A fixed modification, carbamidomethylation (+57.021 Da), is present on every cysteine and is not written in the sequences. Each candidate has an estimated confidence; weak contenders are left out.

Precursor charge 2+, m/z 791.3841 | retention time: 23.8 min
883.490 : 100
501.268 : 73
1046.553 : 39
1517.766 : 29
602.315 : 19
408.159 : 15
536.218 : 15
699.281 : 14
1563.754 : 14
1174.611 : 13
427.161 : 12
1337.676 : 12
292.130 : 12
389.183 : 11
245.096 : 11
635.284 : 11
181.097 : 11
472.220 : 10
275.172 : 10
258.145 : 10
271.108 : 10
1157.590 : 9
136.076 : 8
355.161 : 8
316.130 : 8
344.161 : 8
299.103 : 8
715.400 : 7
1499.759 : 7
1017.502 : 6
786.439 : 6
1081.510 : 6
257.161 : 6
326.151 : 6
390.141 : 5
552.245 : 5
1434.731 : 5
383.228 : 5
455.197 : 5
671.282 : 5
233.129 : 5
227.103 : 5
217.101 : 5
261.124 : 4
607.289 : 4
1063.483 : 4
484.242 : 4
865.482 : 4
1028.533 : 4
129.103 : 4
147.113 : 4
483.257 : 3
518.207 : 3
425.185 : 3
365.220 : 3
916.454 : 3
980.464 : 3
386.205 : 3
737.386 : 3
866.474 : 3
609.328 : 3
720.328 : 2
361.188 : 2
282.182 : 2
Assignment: M[Oxidation]PYQYPALTPEQK
Certainty: confident, 99%
Molecular formula: C72H108N16O22S
Calculated mass: 1580.7545 Da
Precursor mass error: -0.5 ppm
Cleavages seen: 11 of 12
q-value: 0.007
Stretches of unproven order: P10-E11
Assigned peaks:
  129.103 y1-H2O
  136.076 immonium Y
  147.113 y1
  181.097 b2-CH4SO
  217.101 a2
  227.103 internal PE
  233.129 internal PY-CO
  245.096 b2
  257.161 y2-H2O
  258.145 y2-NH3
  261.124 internal PY
  275.172 y2
  282.182 internal PAL
  292.130 internal YQ
  344.161 b3-CH4SO
  355.161 internal PEQ
  383.228 internal PALT
  386.205 y3-H2O
  389.183 internal PYQ
  408.159 b3
  455.197 internal YQY
  472.220 b4-CH4SO
  483.257 y4-H2O
  484.242 y4-NH3
  501.268 y4
  518.207 b4-H2O
  536.218 b4
  552.245 internal PYQY
  602.315 y5
  609.328 internal PALTPE
  635.284 b5-CH4SO
  671.282 a5
  699.281 b5
  715.400 y6
  786.439 y7
  865.482 y8-H2O
  883.490 y8
  916.454 b8-CH4SO
  980.464 b8
  1017.502 b9-CH4SO
  1046.553 y9
  1081.510 b9
  1157.590 y10-NH3
  1174.611 y10
  1337.676 y11
  1434.731 y12

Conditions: The sample: run type: fraction series; organism: Homo sapiens; strain: HEK293T; material: cells; extract: TrypN digest, SCX salt gradient fractionation; fraction: SCX fraction 15. Protease for the digest: trypsin. MS used: Orbitrap Fusion Lumos.